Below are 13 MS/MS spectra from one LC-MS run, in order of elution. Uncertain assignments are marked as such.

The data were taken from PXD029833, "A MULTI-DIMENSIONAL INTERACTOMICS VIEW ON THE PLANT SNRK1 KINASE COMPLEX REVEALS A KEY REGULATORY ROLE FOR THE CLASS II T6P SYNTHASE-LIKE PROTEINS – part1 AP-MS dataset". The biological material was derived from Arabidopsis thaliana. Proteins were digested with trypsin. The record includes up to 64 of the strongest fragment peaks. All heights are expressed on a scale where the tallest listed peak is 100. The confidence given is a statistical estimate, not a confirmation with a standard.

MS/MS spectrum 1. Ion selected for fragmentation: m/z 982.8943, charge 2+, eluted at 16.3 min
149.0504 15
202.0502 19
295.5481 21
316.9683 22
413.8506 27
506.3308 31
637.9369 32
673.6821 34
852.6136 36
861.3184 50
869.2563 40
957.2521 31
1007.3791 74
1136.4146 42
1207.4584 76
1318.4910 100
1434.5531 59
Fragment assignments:
y9 1007.3791
y10 +E 1136.4146
y11 +A 1207.4584
y7-H2O 861.3184
y12-NH3 1318.4910
Sequence: ENTGEVQAEGAEDEDDEK, 60%; or anything else, 40%

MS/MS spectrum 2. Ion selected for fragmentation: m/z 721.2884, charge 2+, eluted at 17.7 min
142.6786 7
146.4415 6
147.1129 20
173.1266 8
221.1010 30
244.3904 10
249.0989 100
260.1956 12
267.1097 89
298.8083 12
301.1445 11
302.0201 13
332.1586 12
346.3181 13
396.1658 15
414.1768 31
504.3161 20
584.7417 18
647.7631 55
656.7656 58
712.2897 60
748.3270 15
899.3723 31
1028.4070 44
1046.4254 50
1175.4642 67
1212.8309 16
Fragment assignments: no assignments
Sequence: no reliable match

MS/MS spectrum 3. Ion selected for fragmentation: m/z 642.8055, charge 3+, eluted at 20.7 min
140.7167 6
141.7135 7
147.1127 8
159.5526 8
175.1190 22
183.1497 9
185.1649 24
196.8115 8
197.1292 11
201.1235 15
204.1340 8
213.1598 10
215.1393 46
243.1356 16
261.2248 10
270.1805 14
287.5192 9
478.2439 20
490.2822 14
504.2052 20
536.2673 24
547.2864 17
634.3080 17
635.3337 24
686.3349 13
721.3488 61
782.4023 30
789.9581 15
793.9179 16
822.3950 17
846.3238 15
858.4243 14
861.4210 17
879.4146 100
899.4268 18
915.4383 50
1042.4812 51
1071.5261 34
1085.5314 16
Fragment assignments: no assignments
Sequence: unassigned
A peptide near this m/z would explain some peaks: ELYGTSSGVTDR, charge 2, m/z 642.81; its peaks: y1 175.1190, b2 243.1356, y5 547.2864, y7 721.3488, y8 822.3950, y9 879.4146, y10 1042.4812

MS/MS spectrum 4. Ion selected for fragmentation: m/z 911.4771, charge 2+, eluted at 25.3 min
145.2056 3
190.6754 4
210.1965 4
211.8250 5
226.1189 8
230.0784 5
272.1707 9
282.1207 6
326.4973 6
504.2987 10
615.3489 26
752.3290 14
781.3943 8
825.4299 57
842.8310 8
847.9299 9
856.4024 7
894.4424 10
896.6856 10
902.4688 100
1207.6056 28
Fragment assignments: no assignments
Sequence: not identified

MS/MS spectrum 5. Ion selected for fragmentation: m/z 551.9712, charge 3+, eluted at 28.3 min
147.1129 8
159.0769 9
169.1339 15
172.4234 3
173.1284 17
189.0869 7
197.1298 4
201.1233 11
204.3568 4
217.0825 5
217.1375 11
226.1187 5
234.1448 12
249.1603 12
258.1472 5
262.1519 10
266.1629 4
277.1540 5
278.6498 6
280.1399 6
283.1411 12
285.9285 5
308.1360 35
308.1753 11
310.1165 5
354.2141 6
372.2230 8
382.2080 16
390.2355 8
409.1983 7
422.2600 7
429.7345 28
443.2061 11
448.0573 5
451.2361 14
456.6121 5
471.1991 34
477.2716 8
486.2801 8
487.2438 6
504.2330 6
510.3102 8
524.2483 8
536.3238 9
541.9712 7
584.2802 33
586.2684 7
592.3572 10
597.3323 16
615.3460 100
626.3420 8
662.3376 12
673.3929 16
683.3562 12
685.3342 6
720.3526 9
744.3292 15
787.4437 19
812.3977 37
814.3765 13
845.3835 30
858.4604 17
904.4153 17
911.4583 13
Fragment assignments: no assignments
Sequence: not identified

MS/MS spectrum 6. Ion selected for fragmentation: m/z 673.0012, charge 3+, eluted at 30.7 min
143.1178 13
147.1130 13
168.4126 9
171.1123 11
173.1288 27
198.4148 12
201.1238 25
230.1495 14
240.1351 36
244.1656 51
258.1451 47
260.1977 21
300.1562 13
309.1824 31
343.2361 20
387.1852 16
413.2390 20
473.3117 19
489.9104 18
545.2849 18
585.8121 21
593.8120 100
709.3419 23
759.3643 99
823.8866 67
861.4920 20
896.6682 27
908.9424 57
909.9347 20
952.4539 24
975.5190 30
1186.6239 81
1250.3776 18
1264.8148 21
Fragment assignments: no assignments
Sequence: not identified

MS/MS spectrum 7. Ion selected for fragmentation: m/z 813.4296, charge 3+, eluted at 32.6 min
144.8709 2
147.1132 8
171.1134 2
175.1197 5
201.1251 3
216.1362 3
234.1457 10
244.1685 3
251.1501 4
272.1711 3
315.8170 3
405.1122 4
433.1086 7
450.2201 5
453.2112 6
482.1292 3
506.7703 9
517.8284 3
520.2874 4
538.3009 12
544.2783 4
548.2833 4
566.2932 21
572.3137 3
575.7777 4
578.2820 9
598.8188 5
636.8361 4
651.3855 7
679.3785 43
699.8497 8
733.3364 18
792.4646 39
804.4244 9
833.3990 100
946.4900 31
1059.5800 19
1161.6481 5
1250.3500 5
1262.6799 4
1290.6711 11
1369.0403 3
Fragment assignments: no assignments
Sequence: unknown

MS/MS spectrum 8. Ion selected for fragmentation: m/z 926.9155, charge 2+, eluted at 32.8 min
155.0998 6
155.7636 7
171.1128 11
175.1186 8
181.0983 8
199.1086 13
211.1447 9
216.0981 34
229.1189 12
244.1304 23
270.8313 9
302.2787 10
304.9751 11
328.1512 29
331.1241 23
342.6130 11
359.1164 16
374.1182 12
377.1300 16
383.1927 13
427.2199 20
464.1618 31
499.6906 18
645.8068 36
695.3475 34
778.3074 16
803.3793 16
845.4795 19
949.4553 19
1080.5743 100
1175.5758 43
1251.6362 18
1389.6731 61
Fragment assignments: no assignments
Sequence: no peptide assigned

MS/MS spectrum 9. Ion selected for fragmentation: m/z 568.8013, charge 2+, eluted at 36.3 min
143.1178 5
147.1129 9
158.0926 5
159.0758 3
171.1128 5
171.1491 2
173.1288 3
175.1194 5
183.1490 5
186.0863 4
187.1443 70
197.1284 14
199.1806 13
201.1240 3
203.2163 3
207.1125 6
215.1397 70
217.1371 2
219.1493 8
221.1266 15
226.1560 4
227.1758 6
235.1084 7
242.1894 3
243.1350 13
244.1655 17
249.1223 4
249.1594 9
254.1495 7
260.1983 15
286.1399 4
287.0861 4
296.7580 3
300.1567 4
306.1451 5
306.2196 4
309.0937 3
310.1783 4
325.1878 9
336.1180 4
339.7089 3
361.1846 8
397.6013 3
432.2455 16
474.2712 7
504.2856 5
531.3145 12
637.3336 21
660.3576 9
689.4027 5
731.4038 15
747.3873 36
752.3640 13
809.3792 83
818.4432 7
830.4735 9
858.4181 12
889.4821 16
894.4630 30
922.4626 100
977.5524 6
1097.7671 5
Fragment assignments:
y1 +R 175.1194
y3 +GE 361.1846
y4 +L 474.2712
y5 +Y 637.3336
y6 +D 752.3640
y7 +G 809.3792
y8 +I 922.4626
b2 +TL 215.1397
y1-NH3 158.0926
b2-H2O 197.1284
a2 187.1443
IG-CO internal 143.1178
IG internal 171.1128
LI-CO internal 199.1806
LI internal 227.1758
IGD internal 286.1399
LGE internal 300.1567
GDY internal 336.1180
Sequence: TLIGDYLGER, 99%
PTMs: none; Cleavages seen: 7 of 9

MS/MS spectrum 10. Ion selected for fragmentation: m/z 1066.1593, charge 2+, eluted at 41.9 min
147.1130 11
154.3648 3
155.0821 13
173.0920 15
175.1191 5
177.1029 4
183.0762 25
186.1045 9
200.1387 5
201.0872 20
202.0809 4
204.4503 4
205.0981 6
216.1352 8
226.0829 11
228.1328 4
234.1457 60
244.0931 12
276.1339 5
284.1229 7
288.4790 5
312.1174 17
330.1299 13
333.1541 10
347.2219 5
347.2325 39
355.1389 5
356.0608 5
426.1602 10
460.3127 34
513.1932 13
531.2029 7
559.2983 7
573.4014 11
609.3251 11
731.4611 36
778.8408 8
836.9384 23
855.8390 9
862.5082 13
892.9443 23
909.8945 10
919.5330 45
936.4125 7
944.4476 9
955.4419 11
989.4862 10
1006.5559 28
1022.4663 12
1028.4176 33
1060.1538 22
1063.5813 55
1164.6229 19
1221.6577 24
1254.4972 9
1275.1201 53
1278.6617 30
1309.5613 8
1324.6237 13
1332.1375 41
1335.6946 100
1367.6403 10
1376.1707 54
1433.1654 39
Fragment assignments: no assignments
Sequence: no reliable match

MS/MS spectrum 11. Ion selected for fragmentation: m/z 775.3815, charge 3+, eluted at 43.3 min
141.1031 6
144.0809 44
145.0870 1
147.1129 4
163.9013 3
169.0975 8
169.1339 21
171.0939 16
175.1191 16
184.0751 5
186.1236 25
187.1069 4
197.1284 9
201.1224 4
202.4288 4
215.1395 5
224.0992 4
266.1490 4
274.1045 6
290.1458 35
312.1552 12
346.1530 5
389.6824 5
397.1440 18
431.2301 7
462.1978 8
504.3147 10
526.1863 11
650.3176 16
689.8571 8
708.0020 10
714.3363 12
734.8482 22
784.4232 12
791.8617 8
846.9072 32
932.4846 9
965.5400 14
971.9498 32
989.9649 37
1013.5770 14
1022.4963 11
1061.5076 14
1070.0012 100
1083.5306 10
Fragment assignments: no assignments
Sequence: no confident match

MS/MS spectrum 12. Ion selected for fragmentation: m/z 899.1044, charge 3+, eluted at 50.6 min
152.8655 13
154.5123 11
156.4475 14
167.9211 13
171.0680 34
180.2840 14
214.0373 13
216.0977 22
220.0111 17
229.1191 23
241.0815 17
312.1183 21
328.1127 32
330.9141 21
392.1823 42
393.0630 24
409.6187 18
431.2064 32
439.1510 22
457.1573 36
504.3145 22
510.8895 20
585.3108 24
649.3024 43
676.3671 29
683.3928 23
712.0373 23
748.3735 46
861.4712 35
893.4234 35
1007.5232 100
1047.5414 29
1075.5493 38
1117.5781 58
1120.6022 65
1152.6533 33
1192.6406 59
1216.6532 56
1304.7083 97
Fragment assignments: no assignments
Sequence: no reliable match

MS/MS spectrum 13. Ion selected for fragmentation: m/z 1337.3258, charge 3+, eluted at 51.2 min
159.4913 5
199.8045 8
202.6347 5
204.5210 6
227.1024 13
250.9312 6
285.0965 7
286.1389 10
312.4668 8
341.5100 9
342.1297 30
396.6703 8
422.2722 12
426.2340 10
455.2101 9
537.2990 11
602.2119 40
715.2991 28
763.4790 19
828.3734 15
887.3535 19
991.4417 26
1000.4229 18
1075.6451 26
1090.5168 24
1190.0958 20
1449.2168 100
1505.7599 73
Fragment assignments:
y3 +KFK 422.2722
y4 +D 537.2990
y6 +LL 763.4790
y9 +AQI 1075.6451
y26^2 1449.2168
y27^2 +L 1505.7599
b3 +DGL 286.1389
b8 887.3535
b9 +I 1000.4229
PE internal 227.1024
PED internal 342.1297
LPED internal 455.2101
PEDME internal 602.2119
Sequence: DGLPEDMEILYVGSLSVDVDSNEQDDVAQILLDKFK, 60%; or anything else, 40%